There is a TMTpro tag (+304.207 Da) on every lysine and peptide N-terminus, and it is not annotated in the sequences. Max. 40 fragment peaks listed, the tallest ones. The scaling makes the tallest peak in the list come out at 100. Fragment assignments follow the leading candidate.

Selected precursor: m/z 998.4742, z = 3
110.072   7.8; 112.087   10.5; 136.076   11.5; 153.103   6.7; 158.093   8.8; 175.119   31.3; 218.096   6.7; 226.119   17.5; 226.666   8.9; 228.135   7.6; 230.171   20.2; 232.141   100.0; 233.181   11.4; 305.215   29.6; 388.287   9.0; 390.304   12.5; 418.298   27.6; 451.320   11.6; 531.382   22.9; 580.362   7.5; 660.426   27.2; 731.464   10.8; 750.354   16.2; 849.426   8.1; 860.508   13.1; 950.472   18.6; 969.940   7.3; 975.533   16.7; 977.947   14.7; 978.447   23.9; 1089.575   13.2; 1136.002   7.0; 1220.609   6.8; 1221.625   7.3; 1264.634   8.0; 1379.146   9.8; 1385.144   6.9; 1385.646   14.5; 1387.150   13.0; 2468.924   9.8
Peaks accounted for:
y1 +R 175.119
y2 +G 232.141
b1 +L 418.298
b2 +I 531.382
b3 +E 660.426
b4 +A 731.464
b5 +E 860.508
b6 +D 975.533
b7 +N 1089.575
b8 +M 1220.609
y1-NH3 158.093
y6-NH3 750.354
y7-NH3 849.426
y8-NH3 950.472
y11-NH3 1264.634
a1 390.304
int NI 228.135
immonium R-NH3 112.087
immonium Y 136.076
tag ion 305.215
Candidate: LIEAEDNMNCQM(+15.99)SNITVTYRDGR, 75% or LIEAEDNM(+15.99)NCQMSNITVTYRDGR, 15%
Same sequence; the site is what is uncertain.
Source protein: Small nuclear ribonucleoprotein Sm D3 (SNRPD3, P62318)
Protein positions: 32-54
Protein's organism: Homo sapiens

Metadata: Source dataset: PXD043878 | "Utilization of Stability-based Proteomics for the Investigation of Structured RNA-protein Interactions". Origin (species): Homo sapiens. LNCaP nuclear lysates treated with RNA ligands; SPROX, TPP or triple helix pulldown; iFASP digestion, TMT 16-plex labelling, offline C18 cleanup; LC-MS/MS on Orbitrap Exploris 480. The sample: strain: LNCaP; material: nuclear lysate. Proteolysis was carried out with trypsin. The fragmentation method was HCD, and the measurements were made on Orbitrap Exploris 480.